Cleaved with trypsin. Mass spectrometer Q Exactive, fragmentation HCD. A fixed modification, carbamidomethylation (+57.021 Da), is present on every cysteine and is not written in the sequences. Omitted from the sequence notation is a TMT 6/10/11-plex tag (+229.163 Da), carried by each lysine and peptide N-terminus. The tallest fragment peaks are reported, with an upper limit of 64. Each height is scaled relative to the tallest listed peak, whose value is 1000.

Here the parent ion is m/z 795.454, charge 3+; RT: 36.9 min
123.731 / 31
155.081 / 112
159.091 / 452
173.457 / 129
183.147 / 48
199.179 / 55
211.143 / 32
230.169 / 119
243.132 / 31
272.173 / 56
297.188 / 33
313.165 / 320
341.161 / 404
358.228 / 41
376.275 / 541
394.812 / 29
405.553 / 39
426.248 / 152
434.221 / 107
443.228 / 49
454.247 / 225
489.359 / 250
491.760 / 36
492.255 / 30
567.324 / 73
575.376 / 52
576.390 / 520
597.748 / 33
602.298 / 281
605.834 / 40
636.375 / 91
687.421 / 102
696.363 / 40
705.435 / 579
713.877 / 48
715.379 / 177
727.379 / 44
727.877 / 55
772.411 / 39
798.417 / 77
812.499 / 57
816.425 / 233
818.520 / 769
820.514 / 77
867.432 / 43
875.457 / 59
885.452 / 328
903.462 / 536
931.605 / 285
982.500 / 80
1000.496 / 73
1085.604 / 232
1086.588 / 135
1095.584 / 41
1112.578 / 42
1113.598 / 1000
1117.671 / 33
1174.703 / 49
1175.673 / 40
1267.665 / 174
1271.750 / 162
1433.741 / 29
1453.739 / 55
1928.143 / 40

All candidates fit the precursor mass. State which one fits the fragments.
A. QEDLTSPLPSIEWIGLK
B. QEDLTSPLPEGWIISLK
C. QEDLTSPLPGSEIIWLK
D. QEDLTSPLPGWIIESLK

D, i.e. QEDLTSPLPGWIIESLK. The matched b and y ions number 12 for A, 13 for B, 14 for C and 19 for D.

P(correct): 0.99
Annotated peaks:
  155.081 int. PG
  159.091 immonium W
  183.147 int. PL-CO
  211.143 int. PL
  230.169 cleaved tag
  243.132 int. IE
  341.161 int. PGW
  358.228 b1+
  376.275 y1+
  454.247 int. LPGW
  489.359 y2+
  567.324 int. PGWII
  576.390 y3+
  602.298 b3+
  636.375 y9++
  687.421 y4-H2O+
  705.435 y4+
  715.379 b4+
  798.417 b5-H2O+
  816.425 b5+
  818.520 y5+
  885.452 b6-H2O+
  903.462 b6+
  931.605 y6+
  982.500 b7-H2O+
  1000.496 b7+
  1085.604 a8+
  1095.584 b8-H2O+
  1113.598 b8+
  1117.671 y7+
  1174.703 y8+
  1267.665 b10+
  1271.750 y9+
  1453.739 b11+